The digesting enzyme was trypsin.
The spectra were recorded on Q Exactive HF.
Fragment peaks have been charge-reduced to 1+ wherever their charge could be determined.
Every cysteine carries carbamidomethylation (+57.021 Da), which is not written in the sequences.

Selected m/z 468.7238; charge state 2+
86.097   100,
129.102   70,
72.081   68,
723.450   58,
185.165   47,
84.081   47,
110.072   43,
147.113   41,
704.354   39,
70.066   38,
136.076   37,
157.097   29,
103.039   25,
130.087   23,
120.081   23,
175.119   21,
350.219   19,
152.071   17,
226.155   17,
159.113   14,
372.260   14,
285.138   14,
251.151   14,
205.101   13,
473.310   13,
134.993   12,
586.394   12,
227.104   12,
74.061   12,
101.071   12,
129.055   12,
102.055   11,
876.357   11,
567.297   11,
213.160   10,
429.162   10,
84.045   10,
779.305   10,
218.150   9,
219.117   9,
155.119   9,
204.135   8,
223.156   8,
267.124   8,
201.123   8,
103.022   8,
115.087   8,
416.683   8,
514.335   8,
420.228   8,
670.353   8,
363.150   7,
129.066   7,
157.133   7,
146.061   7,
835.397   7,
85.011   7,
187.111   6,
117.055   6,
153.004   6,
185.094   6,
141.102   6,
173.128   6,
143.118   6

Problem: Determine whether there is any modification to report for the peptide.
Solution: None to report.

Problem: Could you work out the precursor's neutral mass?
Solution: 935.433 Da; that is (m/z − 1.00728) times 2.

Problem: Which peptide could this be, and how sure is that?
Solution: TMHFCLK (very high)

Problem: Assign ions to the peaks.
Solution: 74.06 a1; 84.08 imm K-NH3; 86.10 imm L/I; 110.07 imm H; 120.08 imm F; 129.10 y1-H2O; 130.09 y1-NH3; 147.11 y1; 205.10 a2; 420.23 y3; 567.30 y4; 704.35 y5; 835.40 y6

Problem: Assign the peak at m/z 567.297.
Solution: The peak at m/z 567.297 is the ion y4, which here means the last 4 residues (FCLK), charge 1+.

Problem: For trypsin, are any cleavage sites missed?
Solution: It has none.

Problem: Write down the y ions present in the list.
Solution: y1, y3, y4, y5 and y6.